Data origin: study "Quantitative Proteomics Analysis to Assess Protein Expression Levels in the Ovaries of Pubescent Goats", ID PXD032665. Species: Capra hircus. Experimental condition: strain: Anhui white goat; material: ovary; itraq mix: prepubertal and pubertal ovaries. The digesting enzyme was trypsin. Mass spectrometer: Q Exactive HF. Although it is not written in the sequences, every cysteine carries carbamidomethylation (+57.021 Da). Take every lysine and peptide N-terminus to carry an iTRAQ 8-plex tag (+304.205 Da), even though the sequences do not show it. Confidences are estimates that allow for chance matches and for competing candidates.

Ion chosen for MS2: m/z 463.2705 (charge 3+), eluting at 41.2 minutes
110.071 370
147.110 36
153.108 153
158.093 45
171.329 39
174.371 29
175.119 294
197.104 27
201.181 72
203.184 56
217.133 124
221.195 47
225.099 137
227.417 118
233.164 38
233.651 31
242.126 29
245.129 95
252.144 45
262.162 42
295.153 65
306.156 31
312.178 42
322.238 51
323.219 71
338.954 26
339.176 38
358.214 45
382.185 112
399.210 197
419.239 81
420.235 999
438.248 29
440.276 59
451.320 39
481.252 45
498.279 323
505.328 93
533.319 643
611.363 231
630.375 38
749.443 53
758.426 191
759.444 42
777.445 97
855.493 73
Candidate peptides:
* DLPFIVSHR	very high
Theoretical neutral mass: 1386.7926 Da; Explained intensity: 77%; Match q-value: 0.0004; Observed mass: 1386.790 Da; Order taken from the database: none
Assignments: 110.071 = imm(H); 158.093 = y1-NH3; 175.119 = y1; 197.104 = internal SH-CO; 217.133 = internal PF-CO; 225.099 = internal SH; 245.129 = internal PF; 295.153 = y2-NH3; 312.178 = y2; 358.214 = internal LPF; 382.185 = y3-NH3; 399.210 = y3; 419.239 = y7-H2O++; 420.235 = b1; 481.252 = y4-NH3; 498.279 = y4; 505.328 = a2; 533.319 = b2; 611.363 = y5; 630.375 = b3; 758.426 = y6; 777.445 = b4